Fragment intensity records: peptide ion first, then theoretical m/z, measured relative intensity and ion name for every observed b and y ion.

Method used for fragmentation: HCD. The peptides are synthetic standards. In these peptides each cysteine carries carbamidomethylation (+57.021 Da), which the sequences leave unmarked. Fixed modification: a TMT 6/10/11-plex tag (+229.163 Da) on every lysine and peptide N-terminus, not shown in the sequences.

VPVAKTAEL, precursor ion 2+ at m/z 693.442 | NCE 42
132.102 1 y(1)+
329.239 100 b(1)+
426.291 5 b(2)+
477.331 4 b(5)++
525.360 9 b(3)+
527.855 5 b(6)++
529.326 2 y(8)++
563.373 4 b(7)++
596.397 7 b(4)+
627.895 4 b(8)++
790.487 12 y(5)+
861.524 18 y(6)+
960.593 5 y(7)+
1057.646 51 y(8)+

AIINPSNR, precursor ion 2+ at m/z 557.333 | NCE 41
175.119 74 y(1)+
289.162 7 y(2)+
301.207 76 b(1)+
376.194 2 y(3)+
414.291 89 b(2)+
473.247 33 y(4)+
527.375 65 b(3)+
587.290 20 y(5)+
641.418 100 b(4)+
700.374 27 y(6)+
738.471 2 b(5)+
813.458 25 y(7)+
825.503 5 b(6)+

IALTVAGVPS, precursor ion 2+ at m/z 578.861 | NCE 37
203.103 87 y(2)+
343.254 10 b(1)+
414.291 13 b(2)+
527.375 19 b(3)+
628.423 44 b(4)+
727.492 33 b(5)+
798.529 32 b(6)+
855.550 100 b(7)+
954.619 11 b(8)+